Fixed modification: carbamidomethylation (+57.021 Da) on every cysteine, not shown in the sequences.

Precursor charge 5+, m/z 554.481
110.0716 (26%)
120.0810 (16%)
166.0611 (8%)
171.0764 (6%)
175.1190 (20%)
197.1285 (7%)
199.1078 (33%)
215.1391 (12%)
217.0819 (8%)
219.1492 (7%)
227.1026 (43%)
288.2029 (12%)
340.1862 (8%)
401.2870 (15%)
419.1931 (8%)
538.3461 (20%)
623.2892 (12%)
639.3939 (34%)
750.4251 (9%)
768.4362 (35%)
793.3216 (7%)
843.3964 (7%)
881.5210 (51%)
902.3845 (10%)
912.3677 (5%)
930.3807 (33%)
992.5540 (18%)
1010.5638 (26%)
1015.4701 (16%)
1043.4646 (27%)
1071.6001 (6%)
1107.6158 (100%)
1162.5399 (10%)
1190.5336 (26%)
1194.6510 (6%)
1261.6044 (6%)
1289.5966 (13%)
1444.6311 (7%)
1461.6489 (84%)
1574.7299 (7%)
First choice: TDTSNHHHIFVGDLSPEIETHILR (99%)
Modified residues: none | Matched intensity: 92% | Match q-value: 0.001 | Measured neutral mass: 2767.369 Da | Residues the ladder does not order: T1-D2, T3-H7, G12-D13
Fragment ions:
immonium H: 110.0716
immonium F: 120.0810
y1: 175.1190
int(PE-CO): 199.1078
b2: 217.0819
int(PE): 227.1026
y2: 288.2029
int(PEI): 340.1862
y3: 401.2870
int(FVGD): 419.1931
y4: 538.3461
y5: 639.3939
y6-H2O: 750.4251
y6: 768.4362
b7: 793.3216
y7: 881.5210
a8: 902.3845
b8-H2O: 912.3677
b8: 930.3807
y8-H2O: 992.5540
y8: 1010.5638
a9: 1015.4701
b9: 1043.4646
y9: 1107.6158
a10: 1162.5399
b10: 1190.5336
y10: 1194.6510
a11: 1261.6044
b11: 1289.5966
b13-NH3: 1444.6311
b13: 1461.6489
b14: 1574.7299

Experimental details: The study's record names Spodoptera frugiperda and Trichoplusia ni. Conditions of this sample: strain: Sf21; material: cells; extract: tryptic peptides, high pH reversed-phase prefractionated; method: MaxQuant Andromeda peak list, HCD FTMS. enzyme=trypsin. Processing: isotope clusters collapsed and converted to charge 1; other peaks left as measured.